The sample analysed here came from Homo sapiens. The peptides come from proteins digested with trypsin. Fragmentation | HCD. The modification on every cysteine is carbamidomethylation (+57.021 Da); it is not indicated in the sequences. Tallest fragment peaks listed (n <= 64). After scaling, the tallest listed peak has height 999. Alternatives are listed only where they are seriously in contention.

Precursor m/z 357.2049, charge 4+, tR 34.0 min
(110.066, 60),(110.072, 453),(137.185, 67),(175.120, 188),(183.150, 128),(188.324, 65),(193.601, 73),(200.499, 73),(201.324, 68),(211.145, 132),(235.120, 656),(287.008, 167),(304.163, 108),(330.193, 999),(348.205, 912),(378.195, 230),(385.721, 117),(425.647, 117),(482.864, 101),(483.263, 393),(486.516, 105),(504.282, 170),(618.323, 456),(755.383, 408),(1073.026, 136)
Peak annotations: y1 +R (175.120), y2 +E (304.163), y4 +SL (504.282), y5 +N (618.323), y6 +H (755.383), y6²⁺ (378.195), y8²⁺ +PI (483.263), b2 +HP (235.120), b3 +I (348.205), b3-H2O (330.193), int. PI-CO (183.150), int. PI (211.145), immonium H (110.072)
Match: HPIIPIHNSLER (confident, 99%)
Mass error: +1.2 ppm; Share of listed intensity explained: 82%; Bond coverage: 8 of 11; Observed mass: 1424.790 Da; Order taken from the database: H1-P2, P5-I6, S9-L10